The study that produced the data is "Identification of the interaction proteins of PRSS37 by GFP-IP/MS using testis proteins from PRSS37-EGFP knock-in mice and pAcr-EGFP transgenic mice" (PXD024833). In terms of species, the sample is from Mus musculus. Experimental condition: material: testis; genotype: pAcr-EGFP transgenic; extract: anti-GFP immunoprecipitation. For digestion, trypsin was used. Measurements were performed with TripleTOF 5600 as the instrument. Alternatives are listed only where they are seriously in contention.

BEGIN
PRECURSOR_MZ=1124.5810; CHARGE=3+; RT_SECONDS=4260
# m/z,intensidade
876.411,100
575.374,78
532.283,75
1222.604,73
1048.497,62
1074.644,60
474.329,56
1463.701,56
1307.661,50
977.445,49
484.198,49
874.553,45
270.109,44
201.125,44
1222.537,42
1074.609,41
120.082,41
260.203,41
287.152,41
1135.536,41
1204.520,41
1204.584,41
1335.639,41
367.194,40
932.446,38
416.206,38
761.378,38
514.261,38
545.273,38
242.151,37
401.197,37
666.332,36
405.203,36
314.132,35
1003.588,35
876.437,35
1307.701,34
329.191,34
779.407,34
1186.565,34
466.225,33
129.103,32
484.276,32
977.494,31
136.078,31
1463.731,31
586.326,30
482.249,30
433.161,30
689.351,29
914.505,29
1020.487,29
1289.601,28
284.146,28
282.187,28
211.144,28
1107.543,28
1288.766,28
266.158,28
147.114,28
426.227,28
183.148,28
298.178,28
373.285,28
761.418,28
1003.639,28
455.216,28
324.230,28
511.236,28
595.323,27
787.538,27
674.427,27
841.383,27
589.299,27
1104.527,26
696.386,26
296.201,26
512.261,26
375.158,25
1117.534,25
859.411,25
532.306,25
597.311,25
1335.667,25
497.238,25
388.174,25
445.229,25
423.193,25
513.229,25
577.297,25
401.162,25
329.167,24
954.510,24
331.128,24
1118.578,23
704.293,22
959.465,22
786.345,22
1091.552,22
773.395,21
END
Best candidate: FRLDTQDTASSLQSDSTTETIAESIVTTILK
How sure: 0.99
Next best: none found
Elemental formula: C143H239N37O56; Precursor mass error: +6.5 ppm; Cleavages seen: 15 of 30; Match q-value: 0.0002; Protein: Synemin (Synm, Q70IV5); Species: Mus musculus; Measured neutral mass: 3370.721 Da; Residues the ladder does not order: F1-D4, T5-D7, T8-A9, S11-L12, S14-E19, T20-I21, I25-V26
Fragment assignments: y1 (147.114); y3 (373.285); y4 (474.329); y5 (575.374); y7 (787.538); y8 (874.553); y9 (1003.588); y10 (1074.644); y12 (1288.766); b4 (532.283); b7 (876.411); b9 (1048.497); b10 (1135.536); b12 (1335.667); b13 (1463.701); y1-18 (129.103); b2-17 (287.152); b7-17 (859.411); b8-18 (959.465); b10-18 (1117.534); a10 (1107.543); a12 (1307.661); precursor-18^3+ (1118.578); internal TETI (445.229); F immonium (120.082)